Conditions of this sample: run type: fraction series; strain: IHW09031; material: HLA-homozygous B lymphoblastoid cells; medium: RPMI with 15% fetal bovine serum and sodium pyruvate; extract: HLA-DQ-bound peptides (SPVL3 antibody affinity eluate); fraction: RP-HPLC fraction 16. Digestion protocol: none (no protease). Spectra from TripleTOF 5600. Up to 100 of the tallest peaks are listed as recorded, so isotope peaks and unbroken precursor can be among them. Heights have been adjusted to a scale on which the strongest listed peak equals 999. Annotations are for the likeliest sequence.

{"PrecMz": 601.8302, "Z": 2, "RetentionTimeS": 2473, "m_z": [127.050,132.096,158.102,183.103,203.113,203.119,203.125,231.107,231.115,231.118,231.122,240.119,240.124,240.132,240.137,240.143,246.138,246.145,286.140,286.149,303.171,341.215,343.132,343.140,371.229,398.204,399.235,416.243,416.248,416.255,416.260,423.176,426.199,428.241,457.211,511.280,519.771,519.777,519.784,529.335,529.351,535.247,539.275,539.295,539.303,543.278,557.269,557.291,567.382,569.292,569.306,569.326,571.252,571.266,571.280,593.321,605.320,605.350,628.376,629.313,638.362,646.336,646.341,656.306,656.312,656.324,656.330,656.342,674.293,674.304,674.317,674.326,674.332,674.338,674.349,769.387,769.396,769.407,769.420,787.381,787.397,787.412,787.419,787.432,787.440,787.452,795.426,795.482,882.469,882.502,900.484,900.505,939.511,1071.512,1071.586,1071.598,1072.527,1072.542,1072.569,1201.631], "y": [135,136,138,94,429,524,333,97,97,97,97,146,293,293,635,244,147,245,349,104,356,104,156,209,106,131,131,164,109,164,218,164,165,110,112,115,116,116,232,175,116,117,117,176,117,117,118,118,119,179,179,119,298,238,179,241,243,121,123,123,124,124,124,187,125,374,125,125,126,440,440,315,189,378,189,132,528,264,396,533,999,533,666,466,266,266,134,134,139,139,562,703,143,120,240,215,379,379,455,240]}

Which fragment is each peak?
246.145 y2 +NL, 303.171 y3 +G, 416.248 y4 +L, 529.335 y5 +L, 1071.598 y11, 231.115 b2 +MV, 674.317 b7, 787.397 b8 +L, 900.484 b9 +L, 286.140 y3-NH3, 656.306 b7-H2O, 769.387 b8-H2O, 882.469 b9-H2O, 939.511 b10-H2O, 203.119 a2, 593.321 parent-NH3++, 371.229 SGLL internal

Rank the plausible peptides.
MVEGSGLLLGNL
Conf.: secure, 98%
Close rivals: none in contention

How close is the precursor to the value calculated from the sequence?
The error is +6.8 ppm, given a calculated m/z of 601.8261.